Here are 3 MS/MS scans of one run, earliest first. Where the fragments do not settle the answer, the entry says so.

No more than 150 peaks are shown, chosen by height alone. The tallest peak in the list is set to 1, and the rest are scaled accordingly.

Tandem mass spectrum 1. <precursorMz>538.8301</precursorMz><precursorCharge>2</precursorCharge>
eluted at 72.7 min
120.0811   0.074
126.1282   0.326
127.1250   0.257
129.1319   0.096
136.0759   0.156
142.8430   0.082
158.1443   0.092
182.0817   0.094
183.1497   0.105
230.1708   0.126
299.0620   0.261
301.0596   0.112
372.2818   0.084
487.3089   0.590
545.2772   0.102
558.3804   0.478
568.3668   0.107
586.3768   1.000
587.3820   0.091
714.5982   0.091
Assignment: [+229.1629]-GISVPIVY (prob. 45%); alternatively something unlisted (prob. 55%)
Annotated peaks:
tag reporter 126.1282
tag reporter 127.1250
tag reporter 129.1319
imm(Y) 136.0759
y1 182.0817
tag ion 230.1708
a2 372.2818
b3 487.3089
a4 558.3804
b4-H2O 568.3668
b4 586.3768
b4 13C 587.3820

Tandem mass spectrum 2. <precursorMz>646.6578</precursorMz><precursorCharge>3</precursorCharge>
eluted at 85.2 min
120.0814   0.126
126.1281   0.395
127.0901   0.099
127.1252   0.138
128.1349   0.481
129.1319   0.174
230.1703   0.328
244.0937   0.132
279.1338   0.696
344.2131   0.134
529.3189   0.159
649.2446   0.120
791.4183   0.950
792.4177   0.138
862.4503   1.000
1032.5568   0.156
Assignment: [+229.1629]-GIEFDAVAVNEEGVPY (prob. 90%)
Calculated mass: 1936.9621 Da | Protein match: Hemopexin (hpx, Q6PHG2)
Annotated peaks:
imm(F) 120.0814
tag reporter 126.1281
tag reporter 127.1252
tag reporter 128.1349
tag reporter 129.1319
tag ion 230.1703
int NE 244.0937
y2 279.1338
b3 529.3189
b5 791.4183
b5 13C 792.4177
b6 862.4503
b8 1032.5568

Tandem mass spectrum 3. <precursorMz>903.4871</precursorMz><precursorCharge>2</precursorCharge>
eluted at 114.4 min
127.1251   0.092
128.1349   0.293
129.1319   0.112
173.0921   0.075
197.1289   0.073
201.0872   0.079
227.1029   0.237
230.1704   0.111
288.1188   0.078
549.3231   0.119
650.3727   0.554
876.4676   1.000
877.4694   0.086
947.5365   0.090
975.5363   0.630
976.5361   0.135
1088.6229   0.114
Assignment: [+229.1629]-VGYTPEVLTDAVAEL (prob. 90%)
Calculated mass: 1804.9661 Da | Protein match: Glyoxylate reductase/hydroxypyruvate reductase (grhprb, F1QYH7)
Annotated peaks:
tag reporter 127.1251
tag reporter 128.1349
tag reporter 129.1319
int AE-CO 173.0921
int AE 201.0872
int PE 227.1029
tag ion 230.1704
int TDA 288.1188
b3 549.3231
b4 650.3727
b6 876.4676
b6 13C 877.4694
a7 947.5365
b7 975.5363
b7 13C 976.5361
b8 1088.6229

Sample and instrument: This sample is of Danio rerio origin. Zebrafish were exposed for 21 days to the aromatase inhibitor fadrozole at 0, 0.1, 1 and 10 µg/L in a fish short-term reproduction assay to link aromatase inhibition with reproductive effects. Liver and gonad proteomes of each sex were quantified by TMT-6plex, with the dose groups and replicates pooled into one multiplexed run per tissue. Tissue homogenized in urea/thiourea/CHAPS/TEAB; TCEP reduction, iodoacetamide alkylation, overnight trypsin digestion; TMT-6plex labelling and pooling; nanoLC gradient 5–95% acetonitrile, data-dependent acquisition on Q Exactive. Digestion was done with trypsin. Acquired on Q Exactive.